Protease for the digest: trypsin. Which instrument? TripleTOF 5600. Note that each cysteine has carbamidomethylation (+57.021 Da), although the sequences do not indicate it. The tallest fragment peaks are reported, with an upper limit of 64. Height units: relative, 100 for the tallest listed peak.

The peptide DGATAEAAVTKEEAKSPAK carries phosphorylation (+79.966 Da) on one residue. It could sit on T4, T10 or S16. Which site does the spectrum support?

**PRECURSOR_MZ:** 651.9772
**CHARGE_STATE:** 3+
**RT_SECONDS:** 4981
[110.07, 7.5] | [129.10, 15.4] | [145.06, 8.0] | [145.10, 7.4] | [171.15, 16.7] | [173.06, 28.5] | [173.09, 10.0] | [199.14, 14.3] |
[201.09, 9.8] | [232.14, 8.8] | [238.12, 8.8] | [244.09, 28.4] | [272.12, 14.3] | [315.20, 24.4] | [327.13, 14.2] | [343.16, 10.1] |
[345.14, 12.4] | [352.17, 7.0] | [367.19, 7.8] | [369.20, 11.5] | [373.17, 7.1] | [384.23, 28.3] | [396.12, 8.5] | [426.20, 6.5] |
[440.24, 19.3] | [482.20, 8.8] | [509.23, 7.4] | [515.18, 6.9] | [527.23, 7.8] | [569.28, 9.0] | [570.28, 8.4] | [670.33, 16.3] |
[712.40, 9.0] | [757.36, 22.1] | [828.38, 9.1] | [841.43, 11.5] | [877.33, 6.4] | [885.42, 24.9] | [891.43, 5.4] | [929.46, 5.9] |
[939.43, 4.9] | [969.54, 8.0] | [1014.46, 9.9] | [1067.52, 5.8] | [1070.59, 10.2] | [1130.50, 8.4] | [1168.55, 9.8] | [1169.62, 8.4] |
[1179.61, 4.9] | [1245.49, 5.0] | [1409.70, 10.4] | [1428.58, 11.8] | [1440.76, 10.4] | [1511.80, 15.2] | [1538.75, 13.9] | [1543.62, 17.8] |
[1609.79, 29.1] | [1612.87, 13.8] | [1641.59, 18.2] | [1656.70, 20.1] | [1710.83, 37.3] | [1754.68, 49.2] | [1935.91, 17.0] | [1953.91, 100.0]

The peptide is DGATAEAAVTKEEAKS[Phospho]PAK, with the modification on S16. S16 fits y4 at 482.20, y8 at 939.43 and y9 at 1067.52; the alternative, T10, fails to. With the modification on S16 there is a fit to b4 at 345.14, y14 at 1538.75 and y15 at 1609.79; with it on T4 there is not.

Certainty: 99%
Annotated peaks:
  129.10 y1-H2O
  145.06 a2
  173.06 b2
  244.09 b3
  272.12 internal AEA
  315.20 y3
  327.13 b4-H2O
  343.16 internal AEAA
  345.14 b4
  384.23 y4-H3PO4
  482.20 y4
  712.40 y7-H3PO4
  841.43 y8-H3PO4
  891.43 y17^2
  939.43 y8
  969.54 y9-H3PO4
  1067.52 y9
  1070.59 y10-H3PO4
  1168.55 y10
  1409.70 y13
  1440.76 y14-H3PO4
  1511.80 y15-H3PO4
  1538.75 y14
  1609.79 y15
  1612.87 y16-H3PO4
  1710.83 y16
  1953.91 precursor